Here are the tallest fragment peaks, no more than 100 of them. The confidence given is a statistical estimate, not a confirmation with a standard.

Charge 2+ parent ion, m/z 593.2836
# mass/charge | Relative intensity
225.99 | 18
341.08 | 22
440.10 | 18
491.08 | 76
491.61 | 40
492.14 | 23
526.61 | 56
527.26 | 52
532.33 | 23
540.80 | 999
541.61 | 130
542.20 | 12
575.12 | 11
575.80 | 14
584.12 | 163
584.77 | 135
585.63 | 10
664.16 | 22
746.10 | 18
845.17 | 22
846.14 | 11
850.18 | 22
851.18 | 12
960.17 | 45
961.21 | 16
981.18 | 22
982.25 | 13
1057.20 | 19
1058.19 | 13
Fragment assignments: b10++ = 540.80, precursor-H2O++ = 584.12, b9++ = 491.08, b5+ = 527.26, y9+ = 960.17, b6+ = 664.16, b3+ = 341.08, y8+ = 845.17, b8+ = 850.18, b9+ = 981.18, b4+ = 440.10, b2+ = 225.99, y9+ M+1 = 961.21, b9+ M+1 = 982.25, b8+ M+1 = 851.18, y8+ M+1 = 846.14
Possible peptides:
- KPDVSHGEMVS (firm, 99%)
Mods: none
Formula: C49H80N14O18S
Calculated monoisotopic mass: 1184.5496 Da
Precursor error: +2.6 ppm
Share of listed intensity explained: 75%
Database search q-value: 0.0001
Protein match: C4b-binding protein alpha chain (C4BPA, P04003)
Location: 241-251
Observed mass: 1184.553 Da
Specificity: one end was not made by the enzyme

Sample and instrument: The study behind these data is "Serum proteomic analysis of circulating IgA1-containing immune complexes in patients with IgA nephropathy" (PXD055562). Sample origin: Homo sapiens. Proteolysis was carried out with trypsin. Mass spectrometer used: LTQ Orbitrap Velos. Fragment tolerance: 0.5 m/z.